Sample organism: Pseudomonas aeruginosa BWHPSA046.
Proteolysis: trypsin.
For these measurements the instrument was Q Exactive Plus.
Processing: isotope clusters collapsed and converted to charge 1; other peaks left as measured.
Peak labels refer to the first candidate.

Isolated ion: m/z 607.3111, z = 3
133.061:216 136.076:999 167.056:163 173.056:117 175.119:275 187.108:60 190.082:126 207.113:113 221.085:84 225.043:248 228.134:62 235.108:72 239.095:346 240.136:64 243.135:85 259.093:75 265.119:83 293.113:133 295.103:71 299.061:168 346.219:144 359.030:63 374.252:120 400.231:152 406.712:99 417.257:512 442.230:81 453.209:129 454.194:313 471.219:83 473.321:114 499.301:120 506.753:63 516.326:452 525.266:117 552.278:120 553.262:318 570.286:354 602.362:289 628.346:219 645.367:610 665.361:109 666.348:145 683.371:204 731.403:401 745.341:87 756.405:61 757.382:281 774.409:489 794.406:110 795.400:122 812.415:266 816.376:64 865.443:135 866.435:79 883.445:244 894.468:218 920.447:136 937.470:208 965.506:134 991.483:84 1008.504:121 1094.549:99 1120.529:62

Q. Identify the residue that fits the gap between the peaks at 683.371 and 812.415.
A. With a residue mass of 129.043, glutamate (E) matches the gap of 129.044.

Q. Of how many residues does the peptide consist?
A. Residues: 16.

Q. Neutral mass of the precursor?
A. Subtract 1.00728 from the m/z and multiply the result by 3: 1818.911 Da.

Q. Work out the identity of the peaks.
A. 136.076 -> imm(Y) | 645.367 -> y5 | 417.257 -> y3 | 774.409 -> y6 | 516.326 -> y4 | 570.286 -> b6 | 553.262 -> b6-NH3 | 454.194 -> b5-NH3 | 757.382 -> y6-NH3 | 175.119 -> y1 | 812.415 -> b8 | 883.445 -> b9 | 628.346 -> y5-NH3 | 937.470 -> y7 | 683.371 -> b7 | 400.231 -> y3-NH3 | 666.348 -> b7-NH3 | 346.219 -> y2 | 920.447 -> y7-NH3 | 865.443 -> b9-H2O | 293.113 -> internal-YE | 453.209 -> b5-H2O | 1008.504 -> y8 | 499.301 -> y4-NH3 | 552.278 -> b6-H2O | 173.056 -> internal-GD | 207.113 -> internal-AY-CO | 794.406 -> b8-H2O | 665.361 -> b7-H2O | 243.135 -> internal-IE | 991.483 -> y8-NH3 | 265.119 -> internal-YE-CO | 471.219 -> b5 | 866.435 -> b9-NH3 | 259.093 -> internal-EE | 235.108 -> internal-AY | 228.134 -> internal-GLG | 1120.529 -> y9-NH3 | 756.405 -> y6-H2O

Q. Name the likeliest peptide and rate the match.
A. QGLGDVIEAYEEVAK[Carbamyl]R
Reliability: highly likely, 90%

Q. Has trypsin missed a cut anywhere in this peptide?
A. Missed cleavages: none.

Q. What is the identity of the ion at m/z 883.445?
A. Peak at m/z 883.445, assigned b9: the first 9 residues (QGLGDVIEA), charge 1+.

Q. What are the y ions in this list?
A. y1, y2, y3, y4, y5, y6, y7 and y8.